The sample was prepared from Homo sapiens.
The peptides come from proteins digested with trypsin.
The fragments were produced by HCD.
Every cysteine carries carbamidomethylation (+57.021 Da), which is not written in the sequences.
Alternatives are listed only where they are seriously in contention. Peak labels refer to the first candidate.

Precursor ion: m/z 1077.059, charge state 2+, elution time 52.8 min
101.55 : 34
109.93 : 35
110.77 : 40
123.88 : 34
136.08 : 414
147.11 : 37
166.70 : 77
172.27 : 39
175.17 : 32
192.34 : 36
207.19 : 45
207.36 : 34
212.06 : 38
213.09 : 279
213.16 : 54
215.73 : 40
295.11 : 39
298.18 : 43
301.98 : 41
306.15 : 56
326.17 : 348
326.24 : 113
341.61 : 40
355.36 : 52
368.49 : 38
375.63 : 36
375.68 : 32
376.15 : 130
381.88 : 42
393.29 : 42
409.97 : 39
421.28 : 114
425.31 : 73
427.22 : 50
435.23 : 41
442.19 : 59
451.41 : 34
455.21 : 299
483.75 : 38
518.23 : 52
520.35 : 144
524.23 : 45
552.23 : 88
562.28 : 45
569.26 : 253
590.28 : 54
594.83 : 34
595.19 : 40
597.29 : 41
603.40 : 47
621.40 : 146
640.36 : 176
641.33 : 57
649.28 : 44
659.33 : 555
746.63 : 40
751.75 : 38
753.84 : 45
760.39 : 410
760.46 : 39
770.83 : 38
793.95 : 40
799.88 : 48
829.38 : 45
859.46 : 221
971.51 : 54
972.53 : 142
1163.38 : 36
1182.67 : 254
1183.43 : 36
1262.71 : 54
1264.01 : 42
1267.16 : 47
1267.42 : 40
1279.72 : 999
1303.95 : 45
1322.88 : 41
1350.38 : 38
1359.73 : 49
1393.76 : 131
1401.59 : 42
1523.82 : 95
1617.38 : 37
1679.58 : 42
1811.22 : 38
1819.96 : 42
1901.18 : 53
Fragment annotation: 147.11 y1+, 562.28 y5+, 659.33 y6+, 760.39 y7+, 859.46 y8+, 972.53 y9+, 1182.67 y11+, 1279.72 y12+, 640.36 y12++, 306.15 b3+, 518.23 b5+, 641.33 y6-H2O+, 1262.71 y12-NH3+, 213.09 int(PD), 213.16 int(LV), 298.18 int(VTP), 326.17 int(PDL), 326.24 int(LLV), 376.15 int(YPD), 421.28 int(PPLL), 442.19 int(PSQQ[+0.9840]), 455.21 int(PDLE), 520.35 int(PPLLV), 569.26 int(PDLEN), 621.40 int(PPLLVT), 136.08 Imm-Y
First choice: AAYPDLENPPLLVTPSQQ[+0.9840]AK
Estimated probability: 50%
Next best: AAYPDLENPPLLVTPSQ[+0.9840]QAK, 45%
Localization is not certain.
Protein match: Arginine--tRNA ligase, cytoplasmic (RARS1, P54136)
Species: Homo sapiens
Observed mass: 2152.103 Da